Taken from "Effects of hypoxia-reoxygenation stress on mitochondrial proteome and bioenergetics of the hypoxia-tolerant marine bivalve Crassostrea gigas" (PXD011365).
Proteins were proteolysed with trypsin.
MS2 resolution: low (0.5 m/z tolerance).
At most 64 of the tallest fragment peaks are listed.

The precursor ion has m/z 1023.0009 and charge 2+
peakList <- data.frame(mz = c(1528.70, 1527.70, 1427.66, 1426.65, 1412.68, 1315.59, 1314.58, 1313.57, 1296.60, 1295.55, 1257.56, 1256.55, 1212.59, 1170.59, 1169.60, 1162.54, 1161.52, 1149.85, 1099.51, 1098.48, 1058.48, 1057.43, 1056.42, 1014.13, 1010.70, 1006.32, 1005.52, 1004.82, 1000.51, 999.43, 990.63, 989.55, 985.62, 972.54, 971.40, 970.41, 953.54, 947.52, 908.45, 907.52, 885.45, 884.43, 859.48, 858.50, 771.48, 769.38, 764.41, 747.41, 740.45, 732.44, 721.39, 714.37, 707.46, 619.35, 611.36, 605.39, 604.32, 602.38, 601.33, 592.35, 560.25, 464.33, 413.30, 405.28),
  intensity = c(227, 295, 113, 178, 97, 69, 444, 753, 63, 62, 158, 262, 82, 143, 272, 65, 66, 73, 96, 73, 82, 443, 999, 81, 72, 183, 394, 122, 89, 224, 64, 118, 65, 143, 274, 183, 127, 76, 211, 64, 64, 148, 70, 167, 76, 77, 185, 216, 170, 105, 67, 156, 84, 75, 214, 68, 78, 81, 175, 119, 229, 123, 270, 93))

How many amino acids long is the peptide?
18 residues long.

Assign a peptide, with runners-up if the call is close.
1. WFAITLGSIGDYESTQEK, confident

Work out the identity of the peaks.
b(3) = 405.28, y(5) = 592.35, b(5)-H2O = 601.33, b(5)-H2O M+1 = 602.38, b(5) = 619.35, b(6)-H2O = 714.37, y(6) = 721.39, b(6) = 732.44, y(14)^2 = 764.41, b(7)-H2O = 771.48, b(8)-H2O = 858.50, b(8)-H2O M+1 = 859.48, y(7) = 884.43, y(7) M+1 = 885.45, b(9) = 989.55, b(9) M+1 = 990.63, y(8) = 999.43, y(8) M+1 = 1000.51, prec-H2O^2 = 1014.13, y(9) = 1056.42, y(9) M+1 = 1057.43, b(11) = 1161.52, y(10) = 1169.60, y(10) M+1 = 1170.59, y(11) = 1256.55, y(11) M+1 = 1257.56, y(12)-H2O = 1295.55, y(12) = 1313.57, y(12) M+1 = 1314.58, y(13) = 1426.65, y(13) M+1 = 1427.66, y(14) = 1527.70, y(14) M+1 = 1528.70

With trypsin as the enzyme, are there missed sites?
No missed cleavages.